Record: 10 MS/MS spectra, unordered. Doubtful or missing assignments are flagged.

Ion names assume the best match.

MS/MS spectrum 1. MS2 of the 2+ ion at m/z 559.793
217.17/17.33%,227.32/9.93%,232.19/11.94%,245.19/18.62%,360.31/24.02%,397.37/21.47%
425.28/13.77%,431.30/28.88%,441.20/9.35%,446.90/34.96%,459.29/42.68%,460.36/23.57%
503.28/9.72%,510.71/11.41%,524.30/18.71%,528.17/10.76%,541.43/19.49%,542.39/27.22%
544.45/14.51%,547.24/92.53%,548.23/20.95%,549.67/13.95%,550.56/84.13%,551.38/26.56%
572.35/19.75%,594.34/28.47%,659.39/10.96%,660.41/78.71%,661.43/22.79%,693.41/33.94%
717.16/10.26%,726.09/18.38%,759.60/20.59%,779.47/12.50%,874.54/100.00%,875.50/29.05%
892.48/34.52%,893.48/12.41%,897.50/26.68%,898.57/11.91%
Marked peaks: 547.24 y5 | 660.41 y6 +I | 759.60 y7 +V | 874.54 y8 +D | 503.28 y9++ +M | 245.19 b2 +LM | 360.31 b3 +D | 459.29 b4 +V | 572.35 b5 +I | 659.39 b6 +S | 441.20 b4-H2O | 217.17 a2 | 431.30 a4 | 550.56 precursor-H2O++ | 548.23 y5 M+1 | 661.43 y6 M+1 | 875.50 y8 M+1
First choice: LMDVISPTDK
Probability correct: 0.99
Share of listed intensity explained: 58%
Precursor neutral mass: 1117.571 Da

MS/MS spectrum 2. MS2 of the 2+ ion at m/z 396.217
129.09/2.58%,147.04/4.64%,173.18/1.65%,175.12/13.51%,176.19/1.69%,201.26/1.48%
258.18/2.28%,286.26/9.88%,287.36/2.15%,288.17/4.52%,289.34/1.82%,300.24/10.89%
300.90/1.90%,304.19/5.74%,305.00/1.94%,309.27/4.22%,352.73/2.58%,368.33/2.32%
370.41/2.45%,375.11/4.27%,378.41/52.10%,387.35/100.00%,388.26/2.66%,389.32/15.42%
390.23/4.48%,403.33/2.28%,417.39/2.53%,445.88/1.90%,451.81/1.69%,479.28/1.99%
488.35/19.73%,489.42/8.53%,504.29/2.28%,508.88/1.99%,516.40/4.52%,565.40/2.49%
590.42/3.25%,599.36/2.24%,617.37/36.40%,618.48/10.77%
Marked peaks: 288.17 y2 +IR | 389.32 y3 +T | 488.35 y4 +V | 617.37 y5 +E | 309.27 y5++ | 352.73 y6++ +S | 304.19 b3 +SSE | 403.33 b4 +V | 504.29 b5 +T | 300.24 y5-H2O++ | 286.26 b3-H2O | 147.04 a2 | 175.12 b2 or y1 | 387.35 precursor-H2O++ | 390.23 y3 M+1 | 489.42 y4 M+1 | 618.48 y5 M+1
First choice: SSEVTIR
Probability correct: 0.99
Share of listed intensity explained: 71%
Precursor neutral mass: 790.419 Da

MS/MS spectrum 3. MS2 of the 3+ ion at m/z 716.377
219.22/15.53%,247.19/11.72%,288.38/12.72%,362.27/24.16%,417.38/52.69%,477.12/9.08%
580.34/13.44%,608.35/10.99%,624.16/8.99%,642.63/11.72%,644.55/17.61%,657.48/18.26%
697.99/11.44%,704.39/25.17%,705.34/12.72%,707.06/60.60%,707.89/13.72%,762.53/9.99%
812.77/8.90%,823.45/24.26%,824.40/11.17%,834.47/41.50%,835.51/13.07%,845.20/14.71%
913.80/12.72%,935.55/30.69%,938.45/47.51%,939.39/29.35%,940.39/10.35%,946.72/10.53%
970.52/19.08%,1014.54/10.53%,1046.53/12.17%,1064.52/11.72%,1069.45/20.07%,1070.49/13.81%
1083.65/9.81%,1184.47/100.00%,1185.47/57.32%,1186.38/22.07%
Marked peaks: 624.16 y5 | 834.47 y7 +PI | 935.55 y8 +T | 1064.52 y9 +E | 970.52 b10 | 1083.65 b11 +I | 657.48 b13++ +ET | 762.53 b15++ +PI | 812.77 b16++ +T | 913.80 b18++ +SN | 1046.53 y9-H2O | 580.34 b6-H2O or y10-H2O++ | 835.51 y7 M+1
First choice: GLMAKPDGSIIETPITSNFR
Probability correct: 0.90
Share of listed intensity explained: 24%
Precursor neutral mass: 2146.109 Da

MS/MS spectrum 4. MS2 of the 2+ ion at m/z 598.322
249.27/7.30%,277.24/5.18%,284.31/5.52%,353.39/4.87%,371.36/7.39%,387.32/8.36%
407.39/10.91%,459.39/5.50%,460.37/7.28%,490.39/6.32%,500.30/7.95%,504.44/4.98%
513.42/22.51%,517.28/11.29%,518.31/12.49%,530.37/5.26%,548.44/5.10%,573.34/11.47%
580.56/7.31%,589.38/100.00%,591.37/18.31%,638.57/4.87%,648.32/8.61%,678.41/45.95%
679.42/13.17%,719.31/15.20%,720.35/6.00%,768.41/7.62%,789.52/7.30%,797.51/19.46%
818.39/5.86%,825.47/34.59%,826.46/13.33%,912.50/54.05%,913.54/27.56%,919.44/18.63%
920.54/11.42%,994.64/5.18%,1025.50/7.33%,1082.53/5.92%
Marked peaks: 407.39 y3 +FIK | 797.51 y6 +EFN | 912.50 y7 +D | 1025.50 y8 +L | 513.42 y8++ | 1082.53 y9 +G | 284.31 b3 +LGL | 789.52 b7 | 919.44 b8-NH3 | 371.36 a4 | 500.30 a5 | 589.38 precursor-H2O++ | 913.54 y7 M+1 | 920.54 b8-NH3 M+1
First choice: LGLDEFNFIK
Probability correct: 0.80
Precursor neutral mass: 1194.629 Da

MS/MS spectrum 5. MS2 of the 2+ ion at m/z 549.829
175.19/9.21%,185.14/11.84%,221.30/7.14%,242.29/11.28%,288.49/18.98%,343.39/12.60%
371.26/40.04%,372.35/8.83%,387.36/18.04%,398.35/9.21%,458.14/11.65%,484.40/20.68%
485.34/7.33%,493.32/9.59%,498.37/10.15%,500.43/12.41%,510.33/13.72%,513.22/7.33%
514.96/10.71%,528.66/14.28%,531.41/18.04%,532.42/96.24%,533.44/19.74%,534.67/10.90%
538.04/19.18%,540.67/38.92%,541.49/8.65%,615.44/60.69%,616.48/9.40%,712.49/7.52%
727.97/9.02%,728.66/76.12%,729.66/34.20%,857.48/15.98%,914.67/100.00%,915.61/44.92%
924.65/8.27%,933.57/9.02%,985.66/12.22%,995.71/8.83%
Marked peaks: 175.19 y1 +R | 615.44 y5 | 728.66 y6 +L | 985.66 y9 +GSI | 493.32 y9++ | 371.26 b4 | 484.40 b5 +L | 924.65 b9 | 343.39 a4 | 540.67 precursor-H2O++ | 372.35 b4 M+1 | 616.48 y5 M+1 | 729.66 y6 M+1
First choice: IGSILLETPR
Probability correct: 0.40
Could also be: ALGLQRRER (0.05)
More than one sequence is compatible with the scan.
Precursor neutral mass: 1097.643 Da

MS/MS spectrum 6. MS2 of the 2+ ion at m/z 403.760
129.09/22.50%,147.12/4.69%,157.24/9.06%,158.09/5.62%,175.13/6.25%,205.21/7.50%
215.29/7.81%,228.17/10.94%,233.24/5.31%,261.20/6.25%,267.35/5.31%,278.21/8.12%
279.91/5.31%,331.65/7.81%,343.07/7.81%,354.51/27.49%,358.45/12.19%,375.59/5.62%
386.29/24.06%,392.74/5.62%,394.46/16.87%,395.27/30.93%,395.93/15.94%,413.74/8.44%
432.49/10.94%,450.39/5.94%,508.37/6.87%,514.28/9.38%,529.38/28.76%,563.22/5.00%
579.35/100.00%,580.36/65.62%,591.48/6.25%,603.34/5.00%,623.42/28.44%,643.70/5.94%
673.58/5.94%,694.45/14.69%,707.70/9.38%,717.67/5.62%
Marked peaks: 147.12 y1 +K | 432.49 y4 +TLA | 579.35 y5 +F | 707.70 y6 +K | 354.51 y6++ | 228.17 b2 +VK | 375.59 b3 +F | 358.45 b3-NH3 | 643.70 b6-NH3
First choice: VKFTLAK
Probability correct: 0.70
Precursor neutral mass: 805.505 Da

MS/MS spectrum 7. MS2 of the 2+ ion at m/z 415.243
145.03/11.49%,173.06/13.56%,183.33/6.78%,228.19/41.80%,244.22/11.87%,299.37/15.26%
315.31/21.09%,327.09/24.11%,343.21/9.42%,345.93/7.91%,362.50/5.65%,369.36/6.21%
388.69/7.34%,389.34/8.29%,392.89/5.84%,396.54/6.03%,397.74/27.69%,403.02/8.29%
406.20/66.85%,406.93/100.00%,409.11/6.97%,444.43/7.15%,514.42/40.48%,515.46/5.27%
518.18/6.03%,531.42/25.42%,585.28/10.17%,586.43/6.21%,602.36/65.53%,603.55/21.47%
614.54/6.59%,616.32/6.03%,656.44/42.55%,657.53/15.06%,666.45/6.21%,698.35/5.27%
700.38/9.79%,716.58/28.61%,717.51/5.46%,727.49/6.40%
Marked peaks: 244.22 y2 +PK | 444.43 y4 +LS | 602.36 y6 +SA | 716.58 y7 +N | 228.19 b2 +LN | 315.31 b3 +S | 698.35 y7-H2O | 369.36 b4-NH3 | 666.45 b7-NH3 | 406.20 precursor-H2O++ | 603.55 y6 M+1 | 717.51 y7 M+1
First choice: LNSALSPK
Probability correct: 0.75
Precursor neutral mass: 828.471 Da

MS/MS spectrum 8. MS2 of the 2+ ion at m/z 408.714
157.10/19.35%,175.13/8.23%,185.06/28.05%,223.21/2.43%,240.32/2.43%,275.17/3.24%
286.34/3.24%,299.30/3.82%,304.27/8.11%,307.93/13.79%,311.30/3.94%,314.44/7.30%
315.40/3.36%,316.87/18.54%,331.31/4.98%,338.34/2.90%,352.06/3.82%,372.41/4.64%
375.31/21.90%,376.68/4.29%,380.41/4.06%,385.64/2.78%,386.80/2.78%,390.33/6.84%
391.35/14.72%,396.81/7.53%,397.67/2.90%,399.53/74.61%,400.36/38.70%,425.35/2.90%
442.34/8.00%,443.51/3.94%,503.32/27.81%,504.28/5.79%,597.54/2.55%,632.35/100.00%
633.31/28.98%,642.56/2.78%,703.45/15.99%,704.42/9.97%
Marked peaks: 175.13 y1 +R | 304.27 y2 +E | 375.31 y3 +A | 503.32 y4 +Q | 632.35 y5 +E | 316.87 y5++ | 703.45 y6 +A | 442.34 b4 | 307.93 y5-H2O++ | 425.35 b4-NH3 | 157.10 a2 or y1-H2O | 399.53 precursor-H2O++ | 504.28 y4 M+1 | 633.31 y5 M+1
First choice: LAEQAER
Probability correct: 0.90
Share of listed intensity explained: 67%
Precursor neutral mass: 815.413 Da

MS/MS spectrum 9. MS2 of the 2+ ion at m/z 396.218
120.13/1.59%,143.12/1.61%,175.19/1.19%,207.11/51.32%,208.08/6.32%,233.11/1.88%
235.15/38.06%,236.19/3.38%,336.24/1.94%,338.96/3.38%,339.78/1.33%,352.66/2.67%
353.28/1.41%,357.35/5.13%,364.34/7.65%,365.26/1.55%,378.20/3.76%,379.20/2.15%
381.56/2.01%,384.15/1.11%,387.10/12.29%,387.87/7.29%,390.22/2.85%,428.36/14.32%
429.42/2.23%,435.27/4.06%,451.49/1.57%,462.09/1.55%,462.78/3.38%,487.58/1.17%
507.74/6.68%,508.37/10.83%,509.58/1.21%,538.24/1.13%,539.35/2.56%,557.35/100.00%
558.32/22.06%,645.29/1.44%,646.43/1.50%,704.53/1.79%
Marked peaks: 357.35 y3 +PIK | 428.36 y4 +A | 557.35 y5 +E | 235.15 b2 +SF | 364.34 b3 +E | 435.27 b4 +A | 539.35 y5-H2O | 207.11 a2 | 387.10 precursor-H2O++ | 365.26 b3 M+1 | 429.42 y4 M+1 | 558.32 y5 M+1
First choice: SFEAPIK
Probability correct: 0.85
Share of listed intensity explained: 77%
Precursor neutral mass: 790.421 Da

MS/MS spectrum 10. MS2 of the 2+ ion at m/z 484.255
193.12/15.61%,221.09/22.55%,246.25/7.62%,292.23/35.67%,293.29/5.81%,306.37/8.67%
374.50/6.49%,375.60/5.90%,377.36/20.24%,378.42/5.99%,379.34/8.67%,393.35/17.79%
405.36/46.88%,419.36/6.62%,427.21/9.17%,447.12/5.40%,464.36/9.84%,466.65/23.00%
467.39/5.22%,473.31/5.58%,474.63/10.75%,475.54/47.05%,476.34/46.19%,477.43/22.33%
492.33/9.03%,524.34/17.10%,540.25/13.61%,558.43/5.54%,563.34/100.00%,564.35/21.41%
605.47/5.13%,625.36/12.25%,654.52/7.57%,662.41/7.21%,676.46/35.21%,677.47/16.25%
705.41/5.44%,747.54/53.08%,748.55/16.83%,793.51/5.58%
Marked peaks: no assignments
First choice: no reliable match
Precursor neutral mass: 966.495 Da

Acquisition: Peptides were generated by digestion with trypsin. Fragment masses are of low resolution, good to about 0.5 m/z.